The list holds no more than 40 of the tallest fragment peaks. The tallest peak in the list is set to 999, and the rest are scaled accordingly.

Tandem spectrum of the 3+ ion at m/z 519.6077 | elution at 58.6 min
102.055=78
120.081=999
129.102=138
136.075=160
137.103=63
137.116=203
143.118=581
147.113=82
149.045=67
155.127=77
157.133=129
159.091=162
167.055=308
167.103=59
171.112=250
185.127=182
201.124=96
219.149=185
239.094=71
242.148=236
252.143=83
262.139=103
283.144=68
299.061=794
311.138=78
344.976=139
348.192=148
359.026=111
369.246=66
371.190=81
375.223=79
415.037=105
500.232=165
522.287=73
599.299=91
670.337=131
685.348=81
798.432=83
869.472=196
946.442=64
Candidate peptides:
1. FVDK(+8.01)LFEAVEEGR(+10.01), 99%
Modified residues: a heavy SILAC label on K4 and a heavy SILAC label on R13 | Theoretical neutral mass: 1555.8001 Da | Precursor error: +0.7 ppm | Bond coverage: 7 of 12 | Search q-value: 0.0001 | Measured neutral mass: 1555.801 Da | Order not shown by the fragments: F1-L5, F6-E7
Explained peaks:
102.055=78 (imm(E))
120.081=999 (imm(F))
129.102=138 (?)
136.075=160 (?)
137.103=63 (?)
137.116=203 (?)
143.118=581 (?)
147.113=82 (?)
149.045=67 (?)
155.127=77 (?)
157.133=129 (?)
159.091=162 (?)
167.055=308 (?)
167.103=59 (?)
171.112=250 (?)
185.127=182 (y1)
201.124=96 (?)
219.149=185 (a2)
239.094=71 (?)
242.148=236 (y2)
252.143=83 (?)
262.139=103 (?)
283.144=68 (?)
299.061=794 (?)
311.138=78 (?)
344.976=139 (?)
348.192=148 (?)
359.026=111 (?)
369.246=66 (?)
371.190=81 (y3)
375.223=79 (?)
415.037=105 (?)
500.232=165 (y4)
522.287=73 (?)
599.299=91 (y5)
670.337=131 (y6)
685.348=81 (?)
798.432=83 (?)
869.472=196 (?)
946.442=64 (y8)

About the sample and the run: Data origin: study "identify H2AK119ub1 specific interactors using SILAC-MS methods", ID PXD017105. Organism(s): Homo sapiens. Recorded for this sample: strain: HEK293T; material: nuclear extract pull-down; extract: mononucleosome pull-down, in-gel digest; bait: H2AK119ub1 mononucleosome and unmodified H2A mononucleosome mixed. Protease used: trypsin. Fragmentation: HCD; instrument: Q Exactive.